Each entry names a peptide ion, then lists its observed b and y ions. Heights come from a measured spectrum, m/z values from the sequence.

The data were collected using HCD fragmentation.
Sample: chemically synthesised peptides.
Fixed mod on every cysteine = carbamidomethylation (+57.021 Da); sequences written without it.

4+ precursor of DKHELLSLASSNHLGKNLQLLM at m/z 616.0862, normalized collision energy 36
[
150.058 100 y1
244.129 16 b2
255.619 7 b4^2
263.142 63 y2
312.161 33 b5^2
368.703 40 b6^2
376.226 6 y3
381.188 13 b3
412.219 24 b7^2
468.761 32 b8^2
478.244 6 b13^3
504.280 18 b9^2
504.285 18 y4
510.231 35 b4
547.796 7 b10^2
583.839 4 y10^2
591.312 2 b11^2
623.315 72 b5
648.333 7 b12^2
653.353 18 b18^3
684.377 8 y12^2
696.039 3 b19^3
716.863 7 b13^2
727.893 9 y13^2
733.734 3 b20^3
736.399 36 b6
763.411 17 y14^2
773.405 3 b14^2
801.915 5 b15^2
819.953 4 y15^2
823.431 27 b7
863.469 5 y16^2
865.963 5 b16^2
916.528 9 y8
922.984 3 b17^2
936.515 5 b8
979.526 6 b18^2
1007.552 3 b9
1029.613 4 y9
]

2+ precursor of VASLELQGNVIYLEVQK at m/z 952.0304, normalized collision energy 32
[
147.113 13 y1
171.113 28 b2
258.145 64 b3
275.171 29 y2
371.229 6 b4
374.240 42 y3
500.271 27 b5
503.282 56 y4
613.356 11 b6
616.366 45 y5
741.414 7 b7
779.430 83 y6
892.514 50 y7
902.496 4 y16^2
912.479 7 b9
991.582 15 y8
1011.547 9 b10
1105.625 23 y9
1162.647 100 y10
1290.705 52 y11
1403.789 48 y12
1532.832 29 y13
]

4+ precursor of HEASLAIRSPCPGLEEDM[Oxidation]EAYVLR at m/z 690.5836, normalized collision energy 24
[
175.119 15 y1
267.109 12 b2
288.203 24 y2
338.146 3 b3
387.271 29 y3
408.205 3 b11^3
439.746 7 b8^2
449.229 14 y7^2
459.563 8 b13^3
483.262 6 b9^2
497.258 10 b14^3
506.742 11 y8^2
540.272 6 b15^3
550.335 52 y4
571.263 7 y9^2
609.299 4 b6
611.803 100 b11^2
621.372 48 y5
621.628 5 b17^3
635.785 6 y10^2
660.330 6 b12^2
688.841 85 b13^2
692.327 7 y11^2
713.654 6 b19^3
722.383 6 b7
737.333 6 b20^3
745.383 85 b14^2
769.364 8 y13^2
809.904 54 b15^2
874.425 32 b16^2
897.450 19 y7
931.939 36 b17^2
1005.456 5 b18^2
1012.477 20 y8
1105.496 9 b20^2
1141.519 13 y9
1270.562 7 y10
]

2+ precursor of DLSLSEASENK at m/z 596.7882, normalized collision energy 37
[
147.113 20 y1
229.118 92 b2
261.156 74 y2
316.150 41 b3
390.198 16 y3
477.230 49 y4
516.266 2 b5
548.267 48 y5
677.310 27 y6
764.342 100 y7
803.378 2 b8
877.426 27 y8
964.458 49 y9
]